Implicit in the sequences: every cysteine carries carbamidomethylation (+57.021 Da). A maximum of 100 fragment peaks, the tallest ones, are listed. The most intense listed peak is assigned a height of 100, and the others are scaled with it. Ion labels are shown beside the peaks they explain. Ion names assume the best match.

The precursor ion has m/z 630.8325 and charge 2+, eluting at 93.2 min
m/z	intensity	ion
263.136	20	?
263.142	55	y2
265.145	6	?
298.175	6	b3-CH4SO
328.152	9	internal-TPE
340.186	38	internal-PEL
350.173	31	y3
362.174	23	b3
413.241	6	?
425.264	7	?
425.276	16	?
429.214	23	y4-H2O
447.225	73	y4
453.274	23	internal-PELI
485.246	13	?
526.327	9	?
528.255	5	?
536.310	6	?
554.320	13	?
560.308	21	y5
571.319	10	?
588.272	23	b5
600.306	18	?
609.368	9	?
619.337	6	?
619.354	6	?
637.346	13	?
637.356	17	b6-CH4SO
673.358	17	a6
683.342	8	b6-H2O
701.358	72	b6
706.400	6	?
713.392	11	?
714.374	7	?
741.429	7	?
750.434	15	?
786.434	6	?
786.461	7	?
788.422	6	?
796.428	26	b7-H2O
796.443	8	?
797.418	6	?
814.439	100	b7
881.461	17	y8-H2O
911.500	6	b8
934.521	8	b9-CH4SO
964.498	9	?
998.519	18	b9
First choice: M(+15.99)ITPELIPSPF (high)
Modifications: oxidation on M1 | Elemental formula: C59H93N11O17S | Calculated monoisotopic mass: 1259.6472 Da | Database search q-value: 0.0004 | Observed mass: 1259.650 Da | Specificity: one end was not made by the enzyme

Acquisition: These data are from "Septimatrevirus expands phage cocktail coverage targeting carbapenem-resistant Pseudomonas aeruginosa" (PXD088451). Proteolysis: trypsin. The instrument was timsTOF HT.